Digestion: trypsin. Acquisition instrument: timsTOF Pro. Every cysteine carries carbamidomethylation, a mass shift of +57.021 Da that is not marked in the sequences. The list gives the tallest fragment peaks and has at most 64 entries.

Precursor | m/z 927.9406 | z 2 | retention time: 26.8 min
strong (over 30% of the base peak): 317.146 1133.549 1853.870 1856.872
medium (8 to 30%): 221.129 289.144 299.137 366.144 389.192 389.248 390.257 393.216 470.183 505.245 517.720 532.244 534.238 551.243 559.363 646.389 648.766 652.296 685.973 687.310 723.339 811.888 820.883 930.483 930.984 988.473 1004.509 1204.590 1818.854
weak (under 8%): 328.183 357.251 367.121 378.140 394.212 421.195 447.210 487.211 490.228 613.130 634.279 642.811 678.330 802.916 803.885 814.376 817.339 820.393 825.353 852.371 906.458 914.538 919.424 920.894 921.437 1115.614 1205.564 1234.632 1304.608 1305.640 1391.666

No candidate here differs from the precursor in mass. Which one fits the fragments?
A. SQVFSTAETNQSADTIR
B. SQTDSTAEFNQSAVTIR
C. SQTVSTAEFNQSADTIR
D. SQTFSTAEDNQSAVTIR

SQTFSTAEDNQSAVTIR, listed as D.

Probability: 0.99
Peak annotations:
y3	389.25
y5	559.36
y6	646.39
y13	1391.67
y15++	820.39
b3	317.15
b5	551.24
b6	652.30
b7	723.34
b8	852.37
y15-NH3++	811.89
b3-H2O	299.14
b6-H2O	634.28
prec-NH3++	919.42